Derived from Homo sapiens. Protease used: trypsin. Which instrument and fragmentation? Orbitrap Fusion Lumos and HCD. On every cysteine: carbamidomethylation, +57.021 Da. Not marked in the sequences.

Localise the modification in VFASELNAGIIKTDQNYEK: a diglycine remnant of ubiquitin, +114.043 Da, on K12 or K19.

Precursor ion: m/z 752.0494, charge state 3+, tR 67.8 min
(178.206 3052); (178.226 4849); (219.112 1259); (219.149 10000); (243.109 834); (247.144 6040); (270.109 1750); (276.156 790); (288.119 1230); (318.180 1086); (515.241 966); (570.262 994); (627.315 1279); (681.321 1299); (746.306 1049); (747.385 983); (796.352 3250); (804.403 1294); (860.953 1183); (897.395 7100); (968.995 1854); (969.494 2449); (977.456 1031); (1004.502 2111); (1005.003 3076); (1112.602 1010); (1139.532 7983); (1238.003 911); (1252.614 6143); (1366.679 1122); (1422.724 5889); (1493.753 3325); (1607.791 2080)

site: K12 | peptide: VFASELNAGIIK(gg)TDQNYEK. A modification at K12 accounts for y(5) at 681.321, y(6) at 796.352 and y(7) at 897.395, whereas one at K19 does not.

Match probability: 0.99
Interpreted peaks: 219.149 (a(2)); 1139.532 (y(8)); 897.395 (y(7)); 1252.614 (y(9)); 247.144 (b(2)); 1422.724 (y(11)); 1493.753 (y(12)); 796.352 (y(6)); 1005.003 (y(17)^2+ isotope); 969.494 (y(16)^2+ isotope); 1004.502 (y(17)^2+); 1607.791 (y(13)); 968.995 (y(16)^2+); 270.109 (int. ASE-H2O); 681.321 (y(5)); 804.403 (y(13)^2+); 219.112 (int. FA); 288.119 (int. ASE); 860.953 (y(14)^2+); 318.180 (b(3)); 570.262 (y(8)^2+); 747.385 (y(12)^2+); 243.109 (int. QN); 276.156 (y(2))